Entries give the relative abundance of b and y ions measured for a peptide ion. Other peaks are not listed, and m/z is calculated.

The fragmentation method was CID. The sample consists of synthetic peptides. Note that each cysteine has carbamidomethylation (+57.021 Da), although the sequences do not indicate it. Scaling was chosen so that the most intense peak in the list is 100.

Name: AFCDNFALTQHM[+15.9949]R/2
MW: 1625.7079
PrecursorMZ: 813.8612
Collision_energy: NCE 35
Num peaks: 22
322.154 11 y2
379.143 11 b3
459.213 32 y3
494.170 16 b4
567.280 47 y9++
587.272 37 y4
608.213 11 b5
624.793 53 y10++
688.320 100 y5
704.808 74 y11++
755.282 21 b6
778.343 16 y12++
801.404 47 y6
872.441 68 y7
939.403 16 b8
1019.509 26 y8
1040.451 16 b9
1133.552 26 y9
1168.509 11 b10
1248.579 16 y10
1305.568 26 b11
1452.604 5 b12

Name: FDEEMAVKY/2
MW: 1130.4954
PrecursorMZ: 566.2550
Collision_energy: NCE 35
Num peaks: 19
182.081 100 y1
263.103 11 b2
310.176 50 y2
370.686 1 y6++
392.145 6 b3
409.245 9 y3
435.207 2 y7++
475.718 70 b8++
480.282 12 y4
492.721 2 y8++
521.188 7 b4
611.322 7 y5
652.228 6 b5
723.265 12 b6
740.365 7 y6
822.334 69 b7
869.407 16 y7
950.429 34 b8
984.434 3 y8

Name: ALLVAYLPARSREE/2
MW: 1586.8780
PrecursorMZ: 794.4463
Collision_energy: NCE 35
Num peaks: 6
645.844 100 y11++
656.398 17 b12++
702.386 8 y12++
720.920 25 b13++
758.928 8 y13++
844.427 8 y7

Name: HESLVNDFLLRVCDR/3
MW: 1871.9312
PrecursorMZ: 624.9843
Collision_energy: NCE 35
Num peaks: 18
267.109 19 b2
354.141 1 b3
450.177 1 y3
467.225 2 b4
539.795 74 y8++
549.245 3 y4
566.293 3 b5
597.308 5 y9++
654.330 6 y10++
703.864 17 y11++
705.346 2 y5
760.406 23 y12++
792.404 1 b13++
795.363 30 b7
803.922 100 y13++
849.917 24 b14++
868.443 88 y14++
942.432 1 b8

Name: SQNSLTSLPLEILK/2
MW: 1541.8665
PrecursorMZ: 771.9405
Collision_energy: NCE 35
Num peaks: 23
260.197 4 y2
330.141 2 b3
373.281 4 y3
417.173 4 b4
502.324 6 y4
530.257 11 b5
615.408 2 y5
631.305 7 b6
664.395 3 y12++
712.460 89 y6
718.337 5 b7
728.424 2 y13++
825.544 30 y7
831.421 18 b8
912.576 51 y8
1013.624 100 y9
1041.557 2 b10
1126.708 19 y10
1170.600 5 b11
1213.740 12 y11
1283.684 9 b12
1327.783 17 y12
1396.768 5 b13